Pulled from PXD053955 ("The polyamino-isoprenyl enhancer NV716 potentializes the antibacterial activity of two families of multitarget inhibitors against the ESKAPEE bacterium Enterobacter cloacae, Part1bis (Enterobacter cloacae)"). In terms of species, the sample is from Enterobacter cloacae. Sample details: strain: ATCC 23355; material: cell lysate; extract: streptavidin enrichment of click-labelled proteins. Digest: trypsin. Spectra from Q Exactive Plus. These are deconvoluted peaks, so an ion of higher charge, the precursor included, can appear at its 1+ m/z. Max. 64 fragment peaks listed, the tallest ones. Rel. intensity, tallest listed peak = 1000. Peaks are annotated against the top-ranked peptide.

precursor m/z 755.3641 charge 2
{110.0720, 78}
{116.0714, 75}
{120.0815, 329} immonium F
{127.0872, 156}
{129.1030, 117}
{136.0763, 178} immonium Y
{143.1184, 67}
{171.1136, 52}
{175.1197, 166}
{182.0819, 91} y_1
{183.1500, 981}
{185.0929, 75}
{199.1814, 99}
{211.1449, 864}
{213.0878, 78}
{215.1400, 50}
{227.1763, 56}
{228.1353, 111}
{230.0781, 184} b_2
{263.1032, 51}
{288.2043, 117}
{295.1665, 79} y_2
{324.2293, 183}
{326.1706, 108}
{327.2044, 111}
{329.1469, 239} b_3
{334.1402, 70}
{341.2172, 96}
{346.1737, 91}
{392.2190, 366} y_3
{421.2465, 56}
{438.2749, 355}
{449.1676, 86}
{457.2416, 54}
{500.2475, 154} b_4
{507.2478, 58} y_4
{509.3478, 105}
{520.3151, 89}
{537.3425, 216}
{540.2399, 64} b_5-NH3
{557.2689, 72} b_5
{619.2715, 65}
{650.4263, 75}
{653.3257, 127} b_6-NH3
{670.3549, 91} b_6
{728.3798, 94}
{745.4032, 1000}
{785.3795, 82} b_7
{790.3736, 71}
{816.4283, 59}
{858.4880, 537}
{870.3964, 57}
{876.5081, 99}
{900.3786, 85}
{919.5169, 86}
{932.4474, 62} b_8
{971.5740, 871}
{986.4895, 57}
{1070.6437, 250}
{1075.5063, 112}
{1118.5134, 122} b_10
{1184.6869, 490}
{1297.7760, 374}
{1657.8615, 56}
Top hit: NDVK(carb)GIDFADPIY (90%)
Formula: C68H100N16O23; Calculated monoisotopic mass: 1508.7147 Da; Explained intensity: 20%; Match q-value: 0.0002; From protein: Immunity MXAN-0049 protein domain-containing protein (HWQ14_21720, A0A7H8UJQ1); Protein's organism: Enterobacter cloacae; Measured neutral mass: 1508.714 Da; Stretches of unproven order: N1-D2